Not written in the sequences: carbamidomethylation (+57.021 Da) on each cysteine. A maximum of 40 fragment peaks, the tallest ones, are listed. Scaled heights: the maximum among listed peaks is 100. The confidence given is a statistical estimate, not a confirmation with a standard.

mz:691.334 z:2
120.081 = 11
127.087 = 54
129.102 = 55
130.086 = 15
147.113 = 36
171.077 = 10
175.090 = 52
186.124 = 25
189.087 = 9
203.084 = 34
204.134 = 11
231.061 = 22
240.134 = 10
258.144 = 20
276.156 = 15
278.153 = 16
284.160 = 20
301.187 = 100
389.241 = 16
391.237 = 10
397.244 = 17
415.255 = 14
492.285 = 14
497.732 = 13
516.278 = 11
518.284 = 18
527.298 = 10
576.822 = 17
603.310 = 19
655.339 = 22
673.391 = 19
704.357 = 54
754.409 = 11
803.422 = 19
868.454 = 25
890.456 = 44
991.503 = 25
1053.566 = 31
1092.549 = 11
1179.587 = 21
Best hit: AMSTTSVTSSQPGK, 99%
Mods: none
Elemental formula: C55H96N16O23S
Share of listed intensity explained: 60%
Bond coverage: 11 of 13
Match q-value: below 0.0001
Assignments: 129.102 -> y1-H2O, 130.086 -> y1-NH3, 147.113 -> y1, 171.077 -> internal ST-H2O, 175.090 -> a2, 186.124 -> y2-H2O, 189.087 -> internal ST, 203.084 -> b2, 204.134 -> y2, 284.160 -> y3-NH3, 301.187 -> y3, 516.278 -> y5, 603.310 -> y6, 704.357 -> y7, 803.422 -> y8, 890.456 -> y9, 991.503 -> y10, 1092.549 -> y11, 1179.587 -> y12

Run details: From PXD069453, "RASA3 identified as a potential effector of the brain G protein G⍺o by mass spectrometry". The sample originates from Mus musculus. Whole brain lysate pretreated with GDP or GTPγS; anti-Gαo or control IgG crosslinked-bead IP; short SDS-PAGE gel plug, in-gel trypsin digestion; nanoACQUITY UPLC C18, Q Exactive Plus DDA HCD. Sample conditions: material: whole brain lysate immunoprecipitate; treatment: anti-Gαo IP, GTPγS; dose: 100 µM nucleotide; extract: gel plug in-gel tryptic digest. The proteins underwent trypsin digestion. Mass spectrometer used: Q Exactive Plus.